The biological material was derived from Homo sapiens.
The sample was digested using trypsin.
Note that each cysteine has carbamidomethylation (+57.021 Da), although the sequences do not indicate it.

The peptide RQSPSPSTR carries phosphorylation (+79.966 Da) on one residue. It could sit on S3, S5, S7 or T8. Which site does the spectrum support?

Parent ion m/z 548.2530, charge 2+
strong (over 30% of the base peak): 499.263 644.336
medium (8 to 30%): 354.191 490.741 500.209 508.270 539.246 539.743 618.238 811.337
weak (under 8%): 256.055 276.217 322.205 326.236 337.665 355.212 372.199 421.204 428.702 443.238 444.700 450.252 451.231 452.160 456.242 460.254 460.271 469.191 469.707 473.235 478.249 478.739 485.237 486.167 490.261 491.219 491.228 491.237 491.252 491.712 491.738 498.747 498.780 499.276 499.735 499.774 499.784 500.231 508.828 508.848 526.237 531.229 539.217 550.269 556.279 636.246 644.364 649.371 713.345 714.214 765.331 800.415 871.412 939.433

Position of the modification: S3. Written out: RQS(ph)PSPSTR. A modification at S3 accounts for b3 at 452.160 and y6 at 644.336, whereas one at S5 does not. The ion evidence from y4 at 460.254, b5 at 636.246 and y6 at 644.336 matches a modified S3 and not a modification on S7. The site that agrees with y4 at 460.254, b5 at 636.246 and y6 at 644.336 is S3 and not T8.

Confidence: 95%
Fragment ions:
precursor-H3PO4 2+: 499.263
y6: 644.336
b3-H3PO4: 354.191
precursor-NH3 2+: 539.743
precursor-H2O 2+: 539.246
b5-H2O: 618.238
y7: 811.337
b5: 636.246
y4: 460.254
y7-H3PO4: 713.345
b3: 452.160
y8-H3PO4 2+: 421.204